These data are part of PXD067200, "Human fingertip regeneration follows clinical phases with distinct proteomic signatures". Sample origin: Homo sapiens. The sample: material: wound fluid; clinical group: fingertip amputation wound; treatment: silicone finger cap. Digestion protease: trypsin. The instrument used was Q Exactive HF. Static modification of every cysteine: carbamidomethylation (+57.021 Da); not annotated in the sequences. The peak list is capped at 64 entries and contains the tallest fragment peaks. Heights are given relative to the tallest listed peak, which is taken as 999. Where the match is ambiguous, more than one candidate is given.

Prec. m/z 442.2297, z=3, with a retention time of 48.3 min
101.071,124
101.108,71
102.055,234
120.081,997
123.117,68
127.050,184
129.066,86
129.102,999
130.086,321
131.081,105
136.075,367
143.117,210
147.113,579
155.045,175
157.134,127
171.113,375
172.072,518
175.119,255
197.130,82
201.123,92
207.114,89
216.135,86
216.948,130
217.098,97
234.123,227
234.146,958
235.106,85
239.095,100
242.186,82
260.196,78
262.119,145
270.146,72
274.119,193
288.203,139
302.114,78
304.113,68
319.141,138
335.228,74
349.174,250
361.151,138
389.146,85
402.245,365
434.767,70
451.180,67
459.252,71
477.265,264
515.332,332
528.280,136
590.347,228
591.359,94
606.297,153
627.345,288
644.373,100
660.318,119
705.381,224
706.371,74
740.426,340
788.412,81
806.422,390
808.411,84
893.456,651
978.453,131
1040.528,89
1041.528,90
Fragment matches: 147.113 (y1 +K), 234.146 (y2 +S), 349.174 (y3 +D), 477.265 (y4 +K), 590.347 (y5 +I), 705.381 (y6 +D), 806.422 (y7 +T), 893.456 (y8 +S), 1040.528 (y9 +F), 606.297 (y11 2+ +GN), 171.113 (b2 +IG), 129.102 (y1-H2O), 130.086 (y1-NH3), 216.135 (y2-H2O), 459.252 (y4-H2O), 788.412 (y7-H2O), 143.117 (a2), 172.072 (GN internal), 207.114 (FS-CO internal), 217.098 (FS-H2O internal), 234.123 (NF-CO internal), 235.106 (FS internal), 242.186 (IK internal), 262.119 (NF internal), 304.113 (STD internal), 319.141 (GNF internal), 451.180 (FSTD internal), 101.108 (immonium K), 120.081 (immonium F), 1041.528 (y9 isotope)
Sequence: IGNFSTDIKDSK
Confidence: 99%
Next best: nothing close
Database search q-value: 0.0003; Source protein: Plastin-2 (LCP1, P13796); Location: 286-297; Precursor neutral mass: 1323.667 Da; Residues whose order the peaks leave open: none